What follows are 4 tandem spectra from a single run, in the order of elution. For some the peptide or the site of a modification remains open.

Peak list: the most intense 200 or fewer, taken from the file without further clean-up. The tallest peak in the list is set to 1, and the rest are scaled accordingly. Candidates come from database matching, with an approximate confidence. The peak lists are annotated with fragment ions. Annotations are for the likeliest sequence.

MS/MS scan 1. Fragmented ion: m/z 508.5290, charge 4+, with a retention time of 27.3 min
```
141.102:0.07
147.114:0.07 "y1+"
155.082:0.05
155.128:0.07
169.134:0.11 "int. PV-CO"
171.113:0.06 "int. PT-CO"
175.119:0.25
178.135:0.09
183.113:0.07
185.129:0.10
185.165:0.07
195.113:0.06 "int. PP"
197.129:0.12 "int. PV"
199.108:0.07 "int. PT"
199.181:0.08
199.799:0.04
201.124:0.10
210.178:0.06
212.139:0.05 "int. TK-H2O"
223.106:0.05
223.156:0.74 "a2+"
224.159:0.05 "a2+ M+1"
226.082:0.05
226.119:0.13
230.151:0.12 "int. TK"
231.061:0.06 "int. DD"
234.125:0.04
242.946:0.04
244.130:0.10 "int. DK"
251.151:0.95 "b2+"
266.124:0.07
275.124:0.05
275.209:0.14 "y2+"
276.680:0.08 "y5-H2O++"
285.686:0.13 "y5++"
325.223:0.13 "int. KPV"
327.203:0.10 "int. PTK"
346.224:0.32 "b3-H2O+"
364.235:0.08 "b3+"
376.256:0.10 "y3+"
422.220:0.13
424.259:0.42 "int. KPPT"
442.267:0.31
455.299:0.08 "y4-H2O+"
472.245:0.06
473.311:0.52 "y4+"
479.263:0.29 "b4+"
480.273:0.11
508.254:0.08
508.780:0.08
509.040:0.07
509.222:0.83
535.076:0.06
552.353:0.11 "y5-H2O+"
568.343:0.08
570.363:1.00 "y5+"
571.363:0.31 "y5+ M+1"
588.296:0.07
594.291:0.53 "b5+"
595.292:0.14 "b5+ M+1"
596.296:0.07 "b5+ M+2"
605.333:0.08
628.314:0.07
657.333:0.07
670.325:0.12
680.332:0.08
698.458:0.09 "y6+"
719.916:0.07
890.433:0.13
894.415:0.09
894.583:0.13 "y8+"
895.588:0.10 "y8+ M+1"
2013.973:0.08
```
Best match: HLLDDN[Deamidated]GQDKPVKPPTKK
Confidence: moderate
Alternative assignments: HLLDDNGQ[Deamidated]DKPVKPPTKK (very low)

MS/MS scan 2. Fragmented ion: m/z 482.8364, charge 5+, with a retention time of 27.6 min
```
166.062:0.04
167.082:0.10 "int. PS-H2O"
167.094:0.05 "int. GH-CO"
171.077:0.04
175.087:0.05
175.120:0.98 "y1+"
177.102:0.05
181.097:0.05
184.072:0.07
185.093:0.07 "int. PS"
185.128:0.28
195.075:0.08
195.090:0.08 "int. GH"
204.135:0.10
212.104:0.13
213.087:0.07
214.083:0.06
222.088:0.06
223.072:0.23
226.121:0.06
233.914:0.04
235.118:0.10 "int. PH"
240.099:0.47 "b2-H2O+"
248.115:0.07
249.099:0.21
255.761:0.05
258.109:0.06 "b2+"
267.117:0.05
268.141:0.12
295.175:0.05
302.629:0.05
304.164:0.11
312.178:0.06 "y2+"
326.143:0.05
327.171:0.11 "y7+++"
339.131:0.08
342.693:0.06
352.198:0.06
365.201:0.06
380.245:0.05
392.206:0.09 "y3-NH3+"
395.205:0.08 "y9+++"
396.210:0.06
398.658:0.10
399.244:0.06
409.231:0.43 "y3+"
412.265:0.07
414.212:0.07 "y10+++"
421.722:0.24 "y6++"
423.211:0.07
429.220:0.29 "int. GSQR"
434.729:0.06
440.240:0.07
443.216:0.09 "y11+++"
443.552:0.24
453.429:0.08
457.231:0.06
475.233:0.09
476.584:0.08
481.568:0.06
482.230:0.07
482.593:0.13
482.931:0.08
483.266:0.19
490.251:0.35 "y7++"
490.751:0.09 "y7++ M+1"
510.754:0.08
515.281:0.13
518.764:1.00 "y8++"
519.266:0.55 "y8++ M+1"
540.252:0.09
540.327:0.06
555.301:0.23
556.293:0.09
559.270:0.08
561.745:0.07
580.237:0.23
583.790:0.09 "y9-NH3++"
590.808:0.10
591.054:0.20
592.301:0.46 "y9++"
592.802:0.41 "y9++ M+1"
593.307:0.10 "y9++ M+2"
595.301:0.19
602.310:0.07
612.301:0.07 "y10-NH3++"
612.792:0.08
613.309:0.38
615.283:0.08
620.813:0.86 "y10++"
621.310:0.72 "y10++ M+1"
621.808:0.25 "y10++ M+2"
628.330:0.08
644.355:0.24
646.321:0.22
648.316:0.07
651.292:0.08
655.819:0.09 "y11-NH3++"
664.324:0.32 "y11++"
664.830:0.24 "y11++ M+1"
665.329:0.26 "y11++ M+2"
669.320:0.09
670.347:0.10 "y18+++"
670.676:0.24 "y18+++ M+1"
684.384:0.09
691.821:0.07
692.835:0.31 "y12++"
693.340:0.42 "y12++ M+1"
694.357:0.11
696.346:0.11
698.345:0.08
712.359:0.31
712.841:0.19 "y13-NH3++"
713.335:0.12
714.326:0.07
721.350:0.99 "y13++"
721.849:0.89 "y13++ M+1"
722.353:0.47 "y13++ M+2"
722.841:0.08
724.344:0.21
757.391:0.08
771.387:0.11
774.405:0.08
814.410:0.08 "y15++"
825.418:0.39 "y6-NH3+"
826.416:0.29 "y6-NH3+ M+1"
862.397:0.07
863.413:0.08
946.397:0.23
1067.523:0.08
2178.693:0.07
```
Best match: EQGSQRPSVGGSGFGHNYRPHR
Confidence: very high
Monoisotopic mass: 2409.1435 Da
Precursor error: +0.9 ppm
Intensity explained: 60%
Bond coverage: 14 of 21

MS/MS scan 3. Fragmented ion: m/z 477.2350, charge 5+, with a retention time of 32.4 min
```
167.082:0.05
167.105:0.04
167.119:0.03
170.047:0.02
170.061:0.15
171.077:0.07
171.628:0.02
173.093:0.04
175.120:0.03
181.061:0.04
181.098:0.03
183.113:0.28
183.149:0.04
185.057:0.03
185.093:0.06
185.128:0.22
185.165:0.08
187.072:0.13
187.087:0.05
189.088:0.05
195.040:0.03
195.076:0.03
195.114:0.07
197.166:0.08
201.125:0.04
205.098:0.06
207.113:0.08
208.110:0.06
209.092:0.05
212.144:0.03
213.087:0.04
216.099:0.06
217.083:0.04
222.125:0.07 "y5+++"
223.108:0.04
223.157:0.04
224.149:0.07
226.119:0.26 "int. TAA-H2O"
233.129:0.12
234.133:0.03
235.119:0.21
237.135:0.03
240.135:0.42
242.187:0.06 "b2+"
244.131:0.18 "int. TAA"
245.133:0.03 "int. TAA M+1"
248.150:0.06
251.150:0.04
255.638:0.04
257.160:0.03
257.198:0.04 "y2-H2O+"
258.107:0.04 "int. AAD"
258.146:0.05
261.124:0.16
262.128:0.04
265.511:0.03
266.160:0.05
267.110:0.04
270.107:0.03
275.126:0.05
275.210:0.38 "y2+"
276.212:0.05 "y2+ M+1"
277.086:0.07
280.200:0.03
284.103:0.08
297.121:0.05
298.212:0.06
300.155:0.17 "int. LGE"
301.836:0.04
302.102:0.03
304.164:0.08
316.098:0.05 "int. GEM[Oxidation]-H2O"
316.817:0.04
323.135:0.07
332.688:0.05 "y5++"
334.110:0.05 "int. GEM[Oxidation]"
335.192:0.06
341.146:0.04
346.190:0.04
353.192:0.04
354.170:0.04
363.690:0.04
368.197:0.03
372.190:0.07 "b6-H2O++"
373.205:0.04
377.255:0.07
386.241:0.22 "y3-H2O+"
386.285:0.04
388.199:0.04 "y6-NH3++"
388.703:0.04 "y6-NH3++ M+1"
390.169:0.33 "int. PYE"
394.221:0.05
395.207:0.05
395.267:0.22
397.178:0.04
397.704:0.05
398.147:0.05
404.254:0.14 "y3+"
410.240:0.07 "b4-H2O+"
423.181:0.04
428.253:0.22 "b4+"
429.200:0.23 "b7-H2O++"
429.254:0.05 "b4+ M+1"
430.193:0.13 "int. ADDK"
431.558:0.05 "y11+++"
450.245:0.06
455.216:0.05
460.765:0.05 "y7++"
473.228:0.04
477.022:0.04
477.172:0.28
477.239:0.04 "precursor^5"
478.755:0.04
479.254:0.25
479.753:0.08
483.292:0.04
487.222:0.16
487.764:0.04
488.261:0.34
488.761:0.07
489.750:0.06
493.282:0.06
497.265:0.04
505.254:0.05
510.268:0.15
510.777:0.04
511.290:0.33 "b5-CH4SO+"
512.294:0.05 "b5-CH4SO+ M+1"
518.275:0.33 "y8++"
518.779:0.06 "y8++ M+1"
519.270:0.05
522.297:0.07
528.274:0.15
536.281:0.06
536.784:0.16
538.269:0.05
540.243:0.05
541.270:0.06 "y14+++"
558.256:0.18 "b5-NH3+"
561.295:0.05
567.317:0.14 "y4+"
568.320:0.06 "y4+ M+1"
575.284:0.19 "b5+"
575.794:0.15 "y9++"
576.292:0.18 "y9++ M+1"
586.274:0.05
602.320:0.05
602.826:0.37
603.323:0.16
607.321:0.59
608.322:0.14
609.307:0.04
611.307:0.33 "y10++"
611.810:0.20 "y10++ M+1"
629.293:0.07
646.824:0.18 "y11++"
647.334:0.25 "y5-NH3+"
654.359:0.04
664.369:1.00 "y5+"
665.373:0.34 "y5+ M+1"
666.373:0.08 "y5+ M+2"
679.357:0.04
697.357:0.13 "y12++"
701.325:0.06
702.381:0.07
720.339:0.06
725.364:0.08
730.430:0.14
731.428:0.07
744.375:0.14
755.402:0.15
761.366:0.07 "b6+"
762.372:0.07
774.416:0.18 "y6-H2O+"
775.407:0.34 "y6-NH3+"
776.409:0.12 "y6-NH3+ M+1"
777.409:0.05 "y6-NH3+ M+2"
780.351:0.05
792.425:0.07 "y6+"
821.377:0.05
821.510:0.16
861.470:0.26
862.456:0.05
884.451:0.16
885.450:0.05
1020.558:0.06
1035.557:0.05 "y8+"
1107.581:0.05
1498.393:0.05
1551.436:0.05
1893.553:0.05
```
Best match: KLGEM[Oxidation]WNNTAADDKQPYEKK
Confidence: very high
Monoisotopic mass: 2381.1322 Da
Precursor error: +2.7 ppm
Intensity explained: 42%
Bond coverage: 15 of 19

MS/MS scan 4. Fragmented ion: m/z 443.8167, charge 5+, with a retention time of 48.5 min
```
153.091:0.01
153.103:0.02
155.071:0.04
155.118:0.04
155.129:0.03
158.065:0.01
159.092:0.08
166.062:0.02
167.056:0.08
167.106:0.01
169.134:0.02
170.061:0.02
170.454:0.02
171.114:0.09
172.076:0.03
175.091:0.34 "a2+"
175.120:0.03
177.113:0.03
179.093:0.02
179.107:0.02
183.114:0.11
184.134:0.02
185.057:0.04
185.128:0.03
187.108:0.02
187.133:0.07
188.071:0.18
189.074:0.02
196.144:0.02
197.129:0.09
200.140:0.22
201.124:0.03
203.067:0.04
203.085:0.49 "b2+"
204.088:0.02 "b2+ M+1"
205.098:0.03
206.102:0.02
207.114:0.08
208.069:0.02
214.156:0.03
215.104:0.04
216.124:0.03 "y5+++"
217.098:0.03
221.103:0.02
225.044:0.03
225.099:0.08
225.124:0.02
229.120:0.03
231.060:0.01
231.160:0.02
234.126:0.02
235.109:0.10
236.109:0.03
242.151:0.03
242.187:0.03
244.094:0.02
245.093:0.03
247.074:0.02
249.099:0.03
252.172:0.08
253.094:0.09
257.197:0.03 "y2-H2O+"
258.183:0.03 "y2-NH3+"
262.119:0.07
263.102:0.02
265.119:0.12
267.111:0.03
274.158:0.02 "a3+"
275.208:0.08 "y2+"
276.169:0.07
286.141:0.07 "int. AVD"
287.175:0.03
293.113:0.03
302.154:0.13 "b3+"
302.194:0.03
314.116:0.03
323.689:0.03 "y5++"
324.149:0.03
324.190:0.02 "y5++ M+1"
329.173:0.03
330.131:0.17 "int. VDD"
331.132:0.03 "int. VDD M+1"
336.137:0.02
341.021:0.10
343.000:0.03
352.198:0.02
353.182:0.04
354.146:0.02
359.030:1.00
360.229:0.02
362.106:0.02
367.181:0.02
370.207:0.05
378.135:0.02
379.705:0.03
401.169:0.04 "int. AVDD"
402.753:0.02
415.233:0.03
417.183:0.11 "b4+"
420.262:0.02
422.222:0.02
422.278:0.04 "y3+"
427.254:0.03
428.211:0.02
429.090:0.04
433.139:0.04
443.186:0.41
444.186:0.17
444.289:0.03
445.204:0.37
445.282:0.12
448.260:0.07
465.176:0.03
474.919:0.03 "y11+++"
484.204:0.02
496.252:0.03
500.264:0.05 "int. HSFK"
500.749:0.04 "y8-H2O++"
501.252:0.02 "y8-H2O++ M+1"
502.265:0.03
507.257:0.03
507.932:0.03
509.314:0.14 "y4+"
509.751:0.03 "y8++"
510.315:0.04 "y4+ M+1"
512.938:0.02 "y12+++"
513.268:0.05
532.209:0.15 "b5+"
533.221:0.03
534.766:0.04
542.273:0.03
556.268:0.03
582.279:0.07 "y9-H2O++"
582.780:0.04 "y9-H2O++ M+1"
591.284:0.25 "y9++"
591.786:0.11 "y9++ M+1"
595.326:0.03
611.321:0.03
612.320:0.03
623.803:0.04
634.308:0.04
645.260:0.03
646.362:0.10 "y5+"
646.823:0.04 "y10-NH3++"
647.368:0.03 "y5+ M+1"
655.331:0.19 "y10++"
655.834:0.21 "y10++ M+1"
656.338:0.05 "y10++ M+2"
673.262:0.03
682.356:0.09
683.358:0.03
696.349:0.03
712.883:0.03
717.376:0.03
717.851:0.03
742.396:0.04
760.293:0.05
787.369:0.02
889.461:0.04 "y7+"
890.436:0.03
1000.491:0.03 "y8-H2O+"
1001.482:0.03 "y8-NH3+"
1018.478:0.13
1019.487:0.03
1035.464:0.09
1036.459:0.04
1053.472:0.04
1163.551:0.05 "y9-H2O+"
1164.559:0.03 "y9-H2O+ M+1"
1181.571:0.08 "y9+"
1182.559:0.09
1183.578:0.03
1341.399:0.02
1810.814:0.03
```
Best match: MAVDDFNLKYENEHSFKK
Confidence: very high
Monoisotopic mass: 2214.0416 Da
Precursor error: +2.5 ppm
Intensity explained: 33%
Bond coverage: 14 of 17

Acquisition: Species sampled: Homo sapiens. Conditions of this sample: material: cultured colon cancer cells; method: Q Exactive LC-MS/MS. Digestion: trypsin. Method used for fragmentation: HCD.